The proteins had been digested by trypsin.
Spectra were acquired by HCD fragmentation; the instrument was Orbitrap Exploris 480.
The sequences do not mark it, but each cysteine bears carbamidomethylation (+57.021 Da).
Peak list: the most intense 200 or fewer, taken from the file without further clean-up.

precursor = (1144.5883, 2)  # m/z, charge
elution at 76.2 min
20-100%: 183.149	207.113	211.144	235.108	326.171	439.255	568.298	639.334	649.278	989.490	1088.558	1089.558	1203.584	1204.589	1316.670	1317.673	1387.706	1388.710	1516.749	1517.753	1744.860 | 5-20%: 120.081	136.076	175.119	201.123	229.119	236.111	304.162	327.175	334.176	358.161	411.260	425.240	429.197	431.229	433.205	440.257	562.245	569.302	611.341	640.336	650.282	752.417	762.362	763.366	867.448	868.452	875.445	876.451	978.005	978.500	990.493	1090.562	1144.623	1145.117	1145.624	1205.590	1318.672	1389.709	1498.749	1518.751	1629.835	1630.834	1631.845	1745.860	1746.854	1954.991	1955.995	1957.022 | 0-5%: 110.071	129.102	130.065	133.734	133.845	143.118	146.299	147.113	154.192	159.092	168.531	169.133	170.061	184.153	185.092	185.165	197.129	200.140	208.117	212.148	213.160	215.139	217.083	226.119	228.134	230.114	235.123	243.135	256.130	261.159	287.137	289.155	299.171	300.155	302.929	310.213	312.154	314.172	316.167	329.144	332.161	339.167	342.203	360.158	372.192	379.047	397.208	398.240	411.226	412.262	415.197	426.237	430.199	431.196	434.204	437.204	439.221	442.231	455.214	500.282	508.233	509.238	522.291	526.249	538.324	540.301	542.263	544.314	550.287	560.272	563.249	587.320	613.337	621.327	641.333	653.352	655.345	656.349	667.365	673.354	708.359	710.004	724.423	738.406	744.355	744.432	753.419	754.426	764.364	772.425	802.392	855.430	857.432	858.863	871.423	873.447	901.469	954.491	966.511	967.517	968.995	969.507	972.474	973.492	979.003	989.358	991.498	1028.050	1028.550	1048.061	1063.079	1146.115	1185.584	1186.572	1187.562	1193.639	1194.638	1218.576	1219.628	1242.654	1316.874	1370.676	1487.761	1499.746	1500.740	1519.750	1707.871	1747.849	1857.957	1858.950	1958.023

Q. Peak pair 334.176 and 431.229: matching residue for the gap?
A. The residue matching the gap of 97.053 is proline (P), residue mass 97.053.

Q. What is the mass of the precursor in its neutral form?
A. 2287.162 Da = 2 × (m/z − 1.00728).

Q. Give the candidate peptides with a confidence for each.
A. SFVPIDIEAIDVNLLSEEER
Conf.: 0.99

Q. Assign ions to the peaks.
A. 175.12 y1, 304.16 y2, 433.21 y3, 562.25 y4, 649.28 y5, 762.36 y6, 875.45 y7, 989.49 y8, 1088.56 y9, 1203.58 y10, 1316.67 y11, 1387.71 y12, 1516.75 y13, 1629.84 y14, 1744.86 y15, 1857.96 y16, 1954.99 y17, 978.01 y17++, 235.11 b2, 334.18 b3, 431.23 b4, 544.31 b5, 772.43 b7, 901.47 b8, 287.14 y2-NH3, 415.20 y3-H2O, 744.36 y6-H2O, 857.43 y7-H2O, 1185.58 y10-H2O, 1370.68 y12-NH3, 1498.75 y13-H2O, 969.00 y17-H2O++, 316.17 b3-H2O, 954.49 b9-H2O, 207.11 a2, 744.43 a7, 169.13 int. VP-CO, 183.15 int. PI-CO, 197.13 int. VP, 200.14 int. NL-CO, 201.12 int. LS, 211.14 int. PI, 215.14 int. IE-CO, 217.08 int. SE, 228.13 int. NL, 229.12 int. ID, 243.14 int. IE, 300.16 int. AID, 310.21 int. VPI, 314.17 int. IEA, 326.17 int. PID, 329.14 int. DVN, 342.20 int. IDI, 358.16 int. DIE, 425.24 int. VPID, 429.20 int. DIEA, 439.26 int. PIDI, 442.23 int. IDVN, 568.30 int. PIDIE, 639.33 int. PIDIEA, 120.08 immonium F, 184.15 int. PI-CO iso1, 208.12 a2 iso1, 212.15 int. PI iso1, 236.11 b2 iso1, 327.18 int. PID iso1, 430.20 int. DIEA iso1, 434.20 y3 iso1, 440.26 int. PIDI iso1, 563.25 y4 iso1, 569.30 int. PIDIE iso1, 640.34 int. PIDIEA iso1, 650.28 y5 iso1, 763.37 y6 iso1, 764.36 y6 iso2, 876.45 y7 iso1, 978.50 y17++ iso1, 979.00 y17++ iso2, 990.49 y8 iso1, 991.50 y8 iso2, 1089.56 y9 iso1, 1090.56 y9 iso2, 1204.59 y10 iso1, 1205.59 y10 iso2, 1317.67 y11 iso1, 1318.67 y11 iso2, 1388.71 y12 iso1, 1389.71 y12 iso2, 1499.75 y13-H2O iso1, 1500.74 y13-H2O iso2, 1517.75 y13 iso1, 1518.75 y13 iso2, 1519.75 y13 iso3, 1630.83 y14 iso1, 1631.85 y14 iso2, 1745.86 y15 iso1, 1746.85 y15 iso2, 1747.85 y15 iso3, 1858.95 y16 iso1, 1956.00 y17 iso1

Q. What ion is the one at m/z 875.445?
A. That's y7 at m/z 875.445, in other words the last 7 residues (LLSEEER), charge 1+.

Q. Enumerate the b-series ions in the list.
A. b2, b3, b4, b5, b7 and b8.

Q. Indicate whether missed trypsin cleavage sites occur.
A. None.